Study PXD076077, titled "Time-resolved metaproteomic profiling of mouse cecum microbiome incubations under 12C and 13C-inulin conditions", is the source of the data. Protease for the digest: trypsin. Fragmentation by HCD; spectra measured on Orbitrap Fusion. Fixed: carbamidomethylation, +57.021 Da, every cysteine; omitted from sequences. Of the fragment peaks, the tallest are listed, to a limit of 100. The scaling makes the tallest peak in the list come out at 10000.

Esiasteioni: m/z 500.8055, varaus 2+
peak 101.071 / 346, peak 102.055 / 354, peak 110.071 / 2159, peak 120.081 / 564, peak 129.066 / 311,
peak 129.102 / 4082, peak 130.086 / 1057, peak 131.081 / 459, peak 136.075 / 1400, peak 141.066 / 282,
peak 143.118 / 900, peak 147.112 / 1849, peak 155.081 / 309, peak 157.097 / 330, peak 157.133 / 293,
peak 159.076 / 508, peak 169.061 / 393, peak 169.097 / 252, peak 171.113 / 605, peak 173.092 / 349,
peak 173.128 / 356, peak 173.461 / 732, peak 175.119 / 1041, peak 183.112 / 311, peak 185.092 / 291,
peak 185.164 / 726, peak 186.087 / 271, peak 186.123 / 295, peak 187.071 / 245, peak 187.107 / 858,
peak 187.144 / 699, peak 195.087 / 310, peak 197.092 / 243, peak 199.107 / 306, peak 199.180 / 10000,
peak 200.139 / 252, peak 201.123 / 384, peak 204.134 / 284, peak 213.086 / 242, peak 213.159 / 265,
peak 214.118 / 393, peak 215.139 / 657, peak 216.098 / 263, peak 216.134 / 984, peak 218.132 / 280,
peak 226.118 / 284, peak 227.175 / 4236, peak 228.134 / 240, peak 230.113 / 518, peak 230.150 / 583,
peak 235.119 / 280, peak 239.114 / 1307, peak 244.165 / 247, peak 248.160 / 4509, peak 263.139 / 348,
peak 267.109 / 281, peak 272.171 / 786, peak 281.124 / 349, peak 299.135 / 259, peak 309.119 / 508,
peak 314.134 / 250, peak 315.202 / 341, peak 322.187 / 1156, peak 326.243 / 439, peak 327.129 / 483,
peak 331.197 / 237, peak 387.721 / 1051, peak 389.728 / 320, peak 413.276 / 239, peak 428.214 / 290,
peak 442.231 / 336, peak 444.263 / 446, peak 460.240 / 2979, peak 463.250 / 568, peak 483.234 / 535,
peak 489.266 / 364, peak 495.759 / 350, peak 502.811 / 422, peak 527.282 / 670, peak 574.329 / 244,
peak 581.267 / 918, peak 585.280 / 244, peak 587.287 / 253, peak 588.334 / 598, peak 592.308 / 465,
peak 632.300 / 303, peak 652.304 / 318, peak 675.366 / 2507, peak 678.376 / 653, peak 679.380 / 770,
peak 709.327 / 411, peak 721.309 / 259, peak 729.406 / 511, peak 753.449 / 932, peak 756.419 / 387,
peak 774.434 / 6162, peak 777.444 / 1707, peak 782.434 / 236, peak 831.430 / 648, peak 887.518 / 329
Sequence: LIVSKPDTK
Conf.: almost certain
PTMs: none
Precursor error: +0.0 ppm
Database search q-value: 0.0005
Neutral mass: 999.596 Da
Annotation: y1+ 147.112 | y2+ 248.160 | y4+ 460.240 | y5+ 588.334 | y6+ 675.366 | y7+ 774.434 | y7++ 387.721 | y8+ 887.518 | y8++ 444.263 | b2+ 227.175 | b3+ 326.243 | b4+ 413.276 | b7+ 753.449 | y1-H2O+ 129.102 | y1-NH3+ 130.086 | y2-H2O+ 230.150 | y4-H2O+ 442.231 | y7-H2O+ 756.419 | a2+ 199.180 | int VS-H2O 169.097 | int PD-CO 185.092 | int IV-CO 185.164 | int VS 187.107 | int PD 213.086 | int IV 213.159 | int SK 216.134 | int PDT 314.134 | int VSK 315.202 | int SKPD 428.214